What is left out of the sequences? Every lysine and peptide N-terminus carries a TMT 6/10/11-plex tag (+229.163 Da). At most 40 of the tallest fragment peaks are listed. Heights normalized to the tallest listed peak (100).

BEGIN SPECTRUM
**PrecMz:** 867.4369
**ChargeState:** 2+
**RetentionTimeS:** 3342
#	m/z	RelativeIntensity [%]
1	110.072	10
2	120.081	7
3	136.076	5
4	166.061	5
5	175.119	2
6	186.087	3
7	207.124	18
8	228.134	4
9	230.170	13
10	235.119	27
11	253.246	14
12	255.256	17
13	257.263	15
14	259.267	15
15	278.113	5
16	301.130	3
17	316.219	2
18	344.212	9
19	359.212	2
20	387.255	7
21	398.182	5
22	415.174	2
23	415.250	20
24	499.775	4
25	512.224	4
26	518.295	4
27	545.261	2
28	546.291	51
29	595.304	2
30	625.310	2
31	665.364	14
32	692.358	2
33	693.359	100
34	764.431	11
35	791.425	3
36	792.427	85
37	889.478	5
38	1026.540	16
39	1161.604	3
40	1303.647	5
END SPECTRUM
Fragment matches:
| m/z | ion |
|---|---|
| 693.359 | b4 |
| 792.427 | b5 |
| 546.291 | b3 |
| 235.119 | internal-PH |
| 415.250 | b2 |
| 207.124 | internal-PH-CO |
| 1026.540 | b7 |
| 665.364 | a4 |
| 230.170 | tag ion |
| 764.431 | a5 |
| 110.072 | Imm-H |
| 344.212 | b1 |
| 120.081 | Imm-F |
| 387.255 | a2 |
| 1303.647 | b9 |
| 136.076 | Imm-Y |
| 278.113 | internal-YN |
| 889.478 | b6 |
| 398.182 | internal-PHY |
| 518.295 | a3 |
| 512.224 | internal-PHYN |
| 228.134 | internal-NL |
| 186.087 | y2-H2O |
| 301.130 | internal-HY |
| 316.219 | a1 |
| 415.174 | internal-HYN |
| 595.304 | b8^2 |
| 625.310 | internal-PHYNL |
Likeliest peptide: NAMFVPHYNLNAN [99%]
Calculated monoisotopic mass: 1732.8558 Da; Precursor mass error: +2.0 ppm; Matched intensity: 84%; Cleavages seen: 9 of 12; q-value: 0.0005; Observed mass: 1732.859 Da; Peptide ends: one end was not made by the enzyme; Order taken from the database: L10-N13

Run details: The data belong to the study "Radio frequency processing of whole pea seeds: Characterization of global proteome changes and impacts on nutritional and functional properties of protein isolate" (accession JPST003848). Sample source (organism): Lathyrus oleraceus subsp. oleraceus. Sample details: material: seed protein isolate. Proteins were proteolysed with trypsin. Measurements were performed with Q Exactive as the instrument.